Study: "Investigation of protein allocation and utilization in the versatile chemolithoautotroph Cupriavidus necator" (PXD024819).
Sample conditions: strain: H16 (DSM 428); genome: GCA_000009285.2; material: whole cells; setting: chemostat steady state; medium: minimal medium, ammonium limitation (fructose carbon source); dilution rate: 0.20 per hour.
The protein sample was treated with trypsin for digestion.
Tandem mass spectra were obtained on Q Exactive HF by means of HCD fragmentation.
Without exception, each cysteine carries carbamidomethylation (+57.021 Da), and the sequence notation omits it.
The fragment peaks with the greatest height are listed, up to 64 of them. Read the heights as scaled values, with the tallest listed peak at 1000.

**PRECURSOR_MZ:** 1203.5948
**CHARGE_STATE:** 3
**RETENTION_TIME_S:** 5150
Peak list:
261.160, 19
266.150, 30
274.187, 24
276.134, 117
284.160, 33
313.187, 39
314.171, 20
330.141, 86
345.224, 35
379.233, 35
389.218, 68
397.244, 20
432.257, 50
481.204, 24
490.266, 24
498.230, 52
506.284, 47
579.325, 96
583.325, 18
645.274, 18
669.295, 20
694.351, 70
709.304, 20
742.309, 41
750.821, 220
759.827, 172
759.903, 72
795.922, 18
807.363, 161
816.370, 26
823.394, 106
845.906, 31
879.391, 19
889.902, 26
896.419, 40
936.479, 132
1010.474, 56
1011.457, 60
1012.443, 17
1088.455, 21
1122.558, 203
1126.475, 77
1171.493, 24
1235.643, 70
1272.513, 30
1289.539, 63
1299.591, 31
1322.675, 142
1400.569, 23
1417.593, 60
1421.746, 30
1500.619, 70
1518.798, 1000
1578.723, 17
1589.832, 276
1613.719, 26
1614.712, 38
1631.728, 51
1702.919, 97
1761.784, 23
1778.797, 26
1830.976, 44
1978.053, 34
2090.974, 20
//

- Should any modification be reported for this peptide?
  The answer is no.

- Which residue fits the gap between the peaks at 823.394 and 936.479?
  The step is 113.085; leucine or isoleucine (L/I) has residue mass 113.084 and matches it.

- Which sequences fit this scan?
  {"SAGNPAGNNLDDYQTLFQLAPVSLWLEDFSAVR": "almost certain"}

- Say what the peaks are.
  261.160: internal-LF
266.150: internal-PVS-H2O
274.187: y2
276.134: internal-FQ
284.160: internal-PVS
313.187: internal-QLA
330.141: b4
345.224: y3
389.218: internal-LFQ
397.244: internal-PVSL
432.257: y4
481.204: b6-NH3
490.266: internal-QTLF
498.230: b6
579.325: y5
583.325: internal-PVSLW
669.295: b8
694.351: y6
759.903: y13(2+)
823.394: y7
879.391: b10-NH3
896.419: b10
936.479: y8
1011.457: b11
1122.558: y9
1126.475: b12
1235.643: y10
1272.513: b13-NH3
1289.539: b13
1322.675: y11
1400.569: b14-NH3
1417.593: b14
1421.746: y12
1518.798: y13
1589.832: y14
1613.719: b16-H2O
1614.712: b16-NH3
1631.728: b16
1702.919: y15
1761.784: b17-NH3
1778.797: b17
1830.976: y16
1978.053: y17
2090.974: b20

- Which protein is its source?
  Diguanylate cyclase (H16_A0969, Q0KD09), residues 13 to 45.

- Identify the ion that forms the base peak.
  Peak at m/z 1518.798, assigned y13: the last 13 residues (PVSLWLEDFSAVR), charge 1+.

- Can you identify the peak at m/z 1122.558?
  m/z 1122.558, ion y9, the last 9 residues (WLEDFSAVR), charge 1+.